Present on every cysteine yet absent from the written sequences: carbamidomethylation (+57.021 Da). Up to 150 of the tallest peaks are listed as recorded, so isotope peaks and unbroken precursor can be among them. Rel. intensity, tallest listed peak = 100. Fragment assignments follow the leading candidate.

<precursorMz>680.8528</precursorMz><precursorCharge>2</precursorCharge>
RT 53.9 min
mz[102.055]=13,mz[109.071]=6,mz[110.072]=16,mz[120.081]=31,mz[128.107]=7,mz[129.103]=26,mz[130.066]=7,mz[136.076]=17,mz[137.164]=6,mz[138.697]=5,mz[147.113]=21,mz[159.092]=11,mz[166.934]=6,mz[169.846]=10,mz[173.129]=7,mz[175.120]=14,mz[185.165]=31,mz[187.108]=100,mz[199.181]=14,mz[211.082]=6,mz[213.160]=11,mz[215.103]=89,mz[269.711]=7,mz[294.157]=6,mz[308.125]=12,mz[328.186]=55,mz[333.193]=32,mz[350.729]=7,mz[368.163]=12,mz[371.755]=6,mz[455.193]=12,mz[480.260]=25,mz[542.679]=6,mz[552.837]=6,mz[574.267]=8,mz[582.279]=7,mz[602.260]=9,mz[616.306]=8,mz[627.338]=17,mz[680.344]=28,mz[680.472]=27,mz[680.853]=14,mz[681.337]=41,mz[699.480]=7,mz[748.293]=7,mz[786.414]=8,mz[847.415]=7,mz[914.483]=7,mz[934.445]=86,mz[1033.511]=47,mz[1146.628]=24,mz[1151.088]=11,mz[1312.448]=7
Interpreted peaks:
187.108 → a2+
215.103 → b2+
934.445 → y7+
328.186 → b3+
1033.511 → y8+
333.193 → y2+
120.081 → immonium F
185.165 → internal VL-CO
129.103 → y1-H2O+
480.260 → y3+
147.113 → y1+
627.338 → y4+
136.076 → immonium Y
680.853 → p++
308.125 → internal SGY
455.193 → internal SGYF
368.163 → internal GYF
213.160 → internal VL
159.092 → immonium W
847.415 → y6+
Leading candidate: DVLVSGYFFWK
Confidence: 99%
Precursor mass error: +3.5 ppm
Matched intensity: 65%
Bond coverage: 8 of 10
Source protein: Sulfotransferase 2A1 (SULT2A1, Q06520)
Location: 125-135
Organism: Homo sapiens

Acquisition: Derived from Homo sapiens. Peptides were produced with trypsin as the protease. The data were collected using HCD fragmentation.